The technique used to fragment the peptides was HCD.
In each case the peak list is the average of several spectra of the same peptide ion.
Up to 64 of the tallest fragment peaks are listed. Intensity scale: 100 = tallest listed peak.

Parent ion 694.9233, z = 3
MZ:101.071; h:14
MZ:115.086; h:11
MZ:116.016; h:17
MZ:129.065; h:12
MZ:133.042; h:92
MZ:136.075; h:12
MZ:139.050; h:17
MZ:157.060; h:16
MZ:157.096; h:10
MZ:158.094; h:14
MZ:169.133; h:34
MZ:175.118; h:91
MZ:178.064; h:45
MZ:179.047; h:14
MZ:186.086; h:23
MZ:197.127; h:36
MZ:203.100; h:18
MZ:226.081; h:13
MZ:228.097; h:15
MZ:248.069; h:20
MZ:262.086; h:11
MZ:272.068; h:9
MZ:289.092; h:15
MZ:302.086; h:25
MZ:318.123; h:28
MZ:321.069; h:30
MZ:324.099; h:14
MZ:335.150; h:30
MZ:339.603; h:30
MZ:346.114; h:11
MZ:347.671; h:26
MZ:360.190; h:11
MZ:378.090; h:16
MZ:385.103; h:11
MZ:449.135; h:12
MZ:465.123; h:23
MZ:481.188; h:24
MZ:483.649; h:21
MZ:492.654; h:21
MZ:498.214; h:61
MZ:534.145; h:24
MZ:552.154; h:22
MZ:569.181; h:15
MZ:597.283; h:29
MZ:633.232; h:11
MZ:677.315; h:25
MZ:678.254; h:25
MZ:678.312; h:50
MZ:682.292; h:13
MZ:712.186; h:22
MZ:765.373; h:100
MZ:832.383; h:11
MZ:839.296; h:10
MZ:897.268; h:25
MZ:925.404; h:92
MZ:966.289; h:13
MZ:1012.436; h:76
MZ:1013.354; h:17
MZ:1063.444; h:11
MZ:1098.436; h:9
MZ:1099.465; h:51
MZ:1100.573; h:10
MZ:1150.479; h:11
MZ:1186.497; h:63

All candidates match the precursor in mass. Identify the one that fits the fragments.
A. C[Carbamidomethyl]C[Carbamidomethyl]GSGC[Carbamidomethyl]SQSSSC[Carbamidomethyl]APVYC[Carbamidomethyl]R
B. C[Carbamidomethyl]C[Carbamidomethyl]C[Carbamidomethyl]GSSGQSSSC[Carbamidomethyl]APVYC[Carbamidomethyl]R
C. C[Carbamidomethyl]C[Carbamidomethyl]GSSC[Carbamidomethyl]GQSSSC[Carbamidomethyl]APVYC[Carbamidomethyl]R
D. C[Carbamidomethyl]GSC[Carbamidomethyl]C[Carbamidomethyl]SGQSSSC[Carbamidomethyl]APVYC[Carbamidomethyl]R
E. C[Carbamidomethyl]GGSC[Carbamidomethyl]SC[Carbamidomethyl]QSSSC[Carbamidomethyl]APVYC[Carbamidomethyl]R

Select C (C[Carbamidomethyl]C[Carbamidomethyl]GSSC[Carbamidomethyl]GQSSSC[Carbamidomethyl]APVYC[Carbamidomethyl]R).

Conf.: 0.99
Peak labels: 175.12 [y1], 335.15 [y2], 498.21 [y3], 597.28 [y4], 347.67 [y5²⁺], 765.37 [y6], 925.40 [y7], 1012.44 [y8], 1099.47 [y9], 1186.50 [y10], 321.07 [b2], 378.09 [b3], 465.12 [b4], 552.15 [b5], 712.19 [b6], 897.27 [b8], 158.09 [y1-NH3], 318.12 [y2-NH3], 481.19 [y3-NH3], 677.32 [y5-NH3], 534.15 [b5-H2O], 966.29 [b9-H2O], 133.04 [a1], 169.13 [internal-PV-CO], 186.09 [internal-GQ], 197.13 [internal-PV], 248.07 [internal-SC[Carbamidomethyl]], 324.10 [internal-YC[Carbamidomethyl]], 346.11 [internal-C[Carbamidomethyl]GQ], 360.19 [internal-PVY], 101.07 [imm Q], 136.08 [imm Y]